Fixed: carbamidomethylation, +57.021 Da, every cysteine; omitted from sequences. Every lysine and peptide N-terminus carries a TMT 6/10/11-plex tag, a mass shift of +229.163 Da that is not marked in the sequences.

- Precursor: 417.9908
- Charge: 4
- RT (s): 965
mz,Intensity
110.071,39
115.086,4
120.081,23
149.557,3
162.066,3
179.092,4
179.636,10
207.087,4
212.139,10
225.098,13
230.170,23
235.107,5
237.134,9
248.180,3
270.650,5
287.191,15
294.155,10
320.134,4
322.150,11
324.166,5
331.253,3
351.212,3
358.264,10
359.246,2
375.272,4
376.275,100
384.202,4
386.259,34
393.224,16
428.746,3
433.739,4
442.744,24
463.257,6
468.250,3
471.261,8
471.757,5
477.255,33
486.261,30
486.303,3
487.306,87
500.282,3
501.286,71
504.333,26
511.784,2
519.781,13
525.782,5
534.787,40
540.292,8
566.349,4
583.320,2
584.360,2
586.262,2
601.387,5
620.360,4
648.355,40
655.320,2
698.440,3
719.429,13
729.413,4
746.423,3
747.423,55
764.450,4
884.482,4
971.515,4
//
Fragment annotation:
- 110.071: immonium H
- 120.081: immonium F
- 207.087: int HS-H2O
- 225.098: int HS
- 230.170: tag ion
- 237.134: int VH
- 287.191: b1
- 322.150: int HSP
- 324.166: int VHS
- 358.264: a2
- 359.246: y1-NH3
- 376.275: y1
- 384.202: int FVH
- 386.259: b2
- 433.739: b6-H2O++
- 442.744: b6++
- 477.255: b7-H2O++
- 486.261: b7++
- 487.306: y2-NH3
- 501.286: b3
- 504.333: y2
- 525.782: b8-H2O++
- 534.787: b8++
- 584.360: y3-NH3
- 601.387: y3
- 620.360: a4
- 648.355: b4
- 698.440: y4
- 719.429: a5
- 729.413: b5-H2O
- 747.423: b5
- 884.482: b6
- 971.515: b7
What it could be: {"GVDFVHSPPQK": "almost certain, 99%"}
Formula: C71[13C]8H123N17[15N]2O20
Precursor error: -3.6 ppm
Intensity explained: 83%
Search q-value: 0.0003
Protein match: Malate dehydrogenase (CTHT_0070260, G0SHJ7)
Protein positions: 320-330
Measured neutral mass: 1667.934 Da
Stretches of unproven order: none

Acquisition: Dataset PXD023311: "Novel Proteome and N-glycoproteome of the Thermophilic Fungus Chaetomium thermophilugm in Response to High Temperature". The sample originates from Thermochaetoides thermophila. The sample: strain: CGMCC 3.17990; material: mycelium; medium: CCM medium; time: 3 days growth; temperature: 30, 50 and 55 °C mixed in one TMT set; fraction: 8. Proteolytic enzyme: trypsin. For these measurements the instrument was Q Exactive Plus and fragmentation was done by HCD.